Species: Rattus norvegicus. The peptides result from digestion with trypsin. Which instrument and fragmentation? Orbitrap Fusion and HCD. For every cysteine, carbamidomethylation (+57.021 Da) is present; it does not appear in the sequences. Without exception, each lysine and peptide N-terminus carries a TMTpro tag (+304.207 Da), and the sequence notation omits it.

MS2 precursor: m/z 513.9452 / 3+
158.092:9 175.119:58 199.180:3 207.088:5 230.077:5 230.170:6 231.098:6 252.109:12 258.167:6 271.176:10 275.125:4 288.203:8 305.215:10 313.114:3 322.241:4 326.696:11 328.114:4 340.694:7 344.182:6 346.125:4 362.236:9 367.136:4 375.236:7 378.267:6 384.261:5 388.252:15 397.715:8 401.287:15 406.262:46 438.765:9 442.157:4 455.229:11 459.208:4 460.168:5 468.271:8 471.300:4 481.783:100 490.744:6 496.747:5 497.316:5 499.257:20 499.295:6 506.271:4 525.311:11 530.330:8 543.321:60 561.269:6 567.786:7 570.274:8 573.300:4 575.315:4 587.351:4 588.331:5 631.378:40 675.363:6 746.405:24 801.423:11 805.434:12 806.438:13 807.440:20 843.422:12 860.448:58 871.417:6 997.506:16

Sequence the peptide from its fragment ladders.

Precursor m/z 513.9452, charge 3+, neutral mass 1538.814 Da.

y ions: C-terminus first, starting mass water plus a proton (19.018):
y1 175.119: +156.101 = R
y2 288.203: +113.084 = L/I
y3 401.287: +113.084 = L/I
y4 530.330: +129.043 = E
y5 631.378: +101.048 = T
y6 746.405: +115.027 = D
y7 860.448: +114.043 = N
y8 997.506: +137.058 = H
The last y ion falls 542.32 short of MH+, which corresponds to a gap (could be H + T, after taking off the terminal +304.21, in either order)

Take a proton (1.007) as the start and read the b series from the N-terminus:
b1 406.262: +405.255 = T with the terminal +304.21
b2 543.321: +137.059 = H

Assigned peptide THHNDTELIR, theoretical mass 1538.813 Da. The ladders do not distinguish L from I.

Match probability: 0.99
Peak annotations: y1 (175.119) | y2 (288.203) | y3 (401.287) | y4 (530.330) | y5 (631.378) | y6 (746.405) | y7 (860.448) | y8 (997.506) | y8^2+ (499.257) | y9^2+ (567.786) | b1 (406.262) | b2 (543.321) | b3^2+ (340.694) | b4^2+ (397.715) | b5^2+ (455.229) | b7^2+ (570.274) | y1-17 (158.092) | y2-17 (271.176) | y3-17 (384.261) | y7-17 (843.422) | y8-17^2+ (490.744) | b2-18 (525.311) | b6-18^2+ (496.747) | b7-18^2+ (561.269) | a1 (378.267) | internal ND (230.077) | internal TE (231.098) | internal HN (252.109) | internal HH (275.125) | internal DTE-18 (328.114) | internal TEL (344.182) | internal DTE (346.125) | internal HND (367.136) | internal DTEL (459.208) | internal NDTE (460.168) | intact tag (305.215)